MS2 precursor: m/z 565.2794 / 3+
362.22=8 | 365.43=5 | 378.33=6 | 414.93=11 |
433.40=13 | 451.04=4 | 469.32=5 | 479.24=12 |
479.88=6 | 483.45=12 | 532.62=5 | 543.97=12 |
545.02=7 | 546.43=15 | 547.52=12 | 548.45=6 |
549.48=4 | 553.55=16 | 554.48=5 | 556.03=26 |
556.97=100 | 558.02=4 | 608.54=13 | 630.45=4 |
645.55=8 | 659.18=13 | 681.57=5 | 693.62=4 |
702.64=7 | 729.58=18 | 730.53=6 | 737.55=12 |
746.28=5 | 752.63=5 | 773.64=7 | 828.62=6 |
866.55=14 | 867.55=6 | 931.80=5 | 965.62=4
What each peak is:
866.55: y8
965.62: y9
483.45: y9++
729.58: b7
828.62: b8
414.93: b8++
479.24: b9++
645.55: b12++
702.64: b13++
746.28: b14++
730.53: b7 isotope
867.55: y8 isotope
Sequence: AAEWGLTVKADM(ox)NSGK, 90%
Calculated mass: 1692.8141 Da; Bonds covered: 6 of 15

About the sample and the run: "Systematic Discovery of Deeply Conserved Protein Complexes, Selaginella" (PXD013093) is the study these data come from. The origin of the sample is Selaginella moellendorffii. The sample: run type: fraction series; material: green tissue; extract: native protein extract, size exclusion chromatography; fraction: SEC fraction 04. Proteins were cut into peptides with trypsin. Spectrometer: Orbitrap Fusion Lumos. Low-resolution MS/MS; allow 0.5 m/z on fragment masses.